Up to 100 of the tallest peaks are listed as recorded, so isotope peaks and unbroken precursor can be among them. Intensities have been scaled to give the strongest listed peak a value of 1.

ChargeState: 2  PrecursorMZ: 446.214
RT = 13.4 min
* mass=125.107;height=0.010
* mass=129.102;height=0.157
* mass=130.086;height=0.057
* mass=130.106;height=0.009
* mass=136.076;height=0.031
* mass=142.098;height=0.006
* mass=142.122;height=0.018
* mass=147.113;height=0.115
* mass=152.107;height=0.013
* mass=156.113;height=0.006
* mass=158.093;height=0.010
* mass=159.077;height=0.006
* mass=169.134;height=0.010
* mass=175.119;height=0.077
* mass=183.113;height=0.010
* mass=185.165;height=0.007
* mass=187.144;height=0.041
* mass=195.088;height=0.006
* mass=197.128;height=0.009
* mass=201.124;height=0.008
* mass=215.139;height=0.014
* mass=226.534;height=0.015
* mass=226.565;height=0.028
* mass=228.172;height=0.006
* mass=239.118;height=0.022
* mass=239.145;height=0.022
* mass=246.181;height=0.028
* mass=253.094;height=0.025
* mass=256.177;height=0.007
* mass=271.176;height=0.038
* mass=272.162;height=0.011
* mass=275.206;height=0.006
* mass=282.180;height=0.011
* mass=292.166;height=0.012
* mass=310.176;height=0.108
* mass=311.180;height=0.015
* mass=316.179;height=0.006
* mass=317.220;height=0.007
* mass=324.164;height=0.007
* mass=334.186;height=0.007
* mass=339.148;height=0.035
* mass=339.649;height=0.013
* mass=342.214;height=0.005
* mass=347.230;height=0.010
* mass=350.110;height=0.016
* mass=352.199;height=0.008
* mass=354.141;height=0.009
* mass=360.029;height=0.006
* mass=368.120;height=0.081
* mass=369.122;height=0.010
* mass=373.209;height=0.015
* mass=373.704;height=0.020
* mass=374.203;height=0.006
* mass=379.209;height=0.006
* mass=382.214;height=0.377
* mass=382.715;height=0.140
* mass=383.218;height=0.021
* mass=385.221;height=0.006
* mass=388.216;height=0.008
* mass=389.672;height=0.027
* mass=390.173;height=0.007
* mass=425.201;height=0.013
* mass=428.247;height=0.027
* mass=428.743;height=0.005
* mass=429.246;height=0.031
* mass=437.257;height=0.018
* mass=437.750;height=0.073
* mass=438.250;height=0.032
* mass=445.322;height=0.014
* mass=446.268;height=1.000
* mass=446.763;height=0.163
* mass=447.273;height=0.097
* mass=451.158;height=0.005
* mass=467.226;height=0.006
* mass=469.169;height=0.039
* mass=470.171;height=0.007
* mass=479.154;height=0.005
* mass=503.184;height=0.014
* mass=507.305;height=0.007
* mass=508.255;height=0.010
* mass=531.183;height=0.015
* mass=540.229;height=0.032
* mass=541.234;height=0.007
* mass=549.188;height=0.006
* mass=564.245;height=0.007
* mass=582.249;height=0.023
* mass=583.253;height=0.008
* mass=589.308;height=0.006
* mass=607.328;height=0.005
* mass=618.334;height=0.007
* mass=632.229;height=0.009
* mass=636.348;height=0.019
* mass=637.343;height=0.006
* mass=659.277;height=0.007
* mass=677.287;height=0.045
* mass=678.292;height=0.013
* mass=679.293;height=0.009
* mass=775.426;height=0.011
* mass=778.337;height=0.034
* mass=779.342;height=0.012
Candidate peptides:
1) LTHDDYK: near certain
PTMs: none; Elemental formula: C39H58N10O14; Calculated mass: 890.4134 Da; Explained intensity: 28%; From protein: D-aminopeptidase (Ferpe_2064, H9UF17); Residues: 253-259; Taxon: Fervidobacterium pennivorans
Marked peaks: 147.113 y1, 310.176 y2, 425.201 y3, 540.229 y4, 677.287 y5, 339.148 y5++, 778.337 y6, 389.672 y6++, 215.139 b2, 352.199 b3, 467.226 b4, 582.249 b5, 129.102 y1-H2O, 130.086 y1-NH3, 292.166 y2-H2O, 659.277 y5-H2O, 197.128 b2-H2O, 334.186 b3-H2O, 564.245 b5-H2O, 187.144 a2, 354.141 int THD, 368.120 int HDD, 469.169 int THDD, 531.183 int HDDY, 136.076 immonium Y, 130.106 y1-H2O 13C, 311.180 y2 13C, 339.649 y5++ 13C, 369.122 int HDD 13C, 390.173 y6++ 13C, 470.171 int THDD 13C, 541.234 y4 13C, 583.253 b5 13C, 678.292 y5 13C, 679.293 y5 13C2, 779.342 y6 13C

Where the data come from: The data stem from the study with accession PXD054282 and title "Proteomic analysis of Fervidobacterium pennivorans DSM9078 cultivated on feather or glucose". The sample was taken from Fervidobacterium pennivorans DSM 9078. Peptides were generated by digestion with trypsin. The instrument in this experiment was Orbitrap Exploris 480.